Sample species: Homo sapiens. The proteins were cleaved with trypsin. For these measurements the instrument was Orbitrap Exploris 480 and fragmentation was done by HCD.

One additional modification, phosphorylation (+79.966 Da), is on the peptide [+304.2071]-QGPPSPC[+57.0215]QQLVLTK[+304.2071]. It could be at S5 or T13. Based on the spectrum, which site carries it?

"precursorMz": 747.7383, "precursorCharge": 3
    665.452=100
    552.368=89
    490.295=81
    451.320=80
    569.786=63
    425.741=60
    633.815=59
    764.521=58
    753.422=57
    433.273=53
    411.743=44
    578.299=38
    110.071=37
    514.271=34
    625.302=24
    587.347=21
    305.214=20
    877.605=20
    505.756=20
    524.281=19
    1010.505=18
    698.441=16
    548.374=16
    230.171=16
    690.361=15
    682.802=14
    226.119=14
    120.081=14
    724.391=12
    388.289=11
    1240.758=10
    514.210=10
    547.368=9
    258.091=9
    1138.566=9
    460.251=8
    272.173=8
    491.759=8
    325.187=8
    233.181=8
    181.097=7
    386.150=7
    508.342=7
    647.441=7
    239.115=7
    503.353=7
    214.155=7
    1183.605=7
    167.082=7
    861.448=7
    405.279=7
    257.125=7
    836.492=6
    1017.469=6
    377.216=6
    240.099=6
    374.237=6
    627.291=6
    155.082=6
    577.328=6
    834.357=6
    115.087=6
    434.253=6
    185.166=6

The fragment evidence, y2 at 552.368, y3 at 665.452 and y4 at 764.521, agrees with S5 but not with T13. Assigned site S5: [+304.2071]-QGPPS[+79.9663]PC[+57.0215]QQLVLTK[+304.2071].

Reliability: high, 99%
Explained peaks: 451.320 (y1) | 552.368 (y2) | 665.452 (y3) | 764.521 (y4) | 877.605 (y5) | 433.273 (b1) | 490.295 (b2) | 587.347 (b3) | 647.441 (y3-H2O) | 753.422 (b5-H3PO4) | 1010.505 (b7-H3PO4) | 1138.566 (b8-H3PO4) | 405.279 (a1) | 155.082 (GP internal) | 257.125 (QQ internal) | 258.091 (PC[+57.0215] internal) | 386.150 (PC[+57.0215]Q internal) | 514.210 (PC[+57.0215]QQ internal) | 627.291 (PC[+57.0215]QQL internal) | 305.214 (whole tag)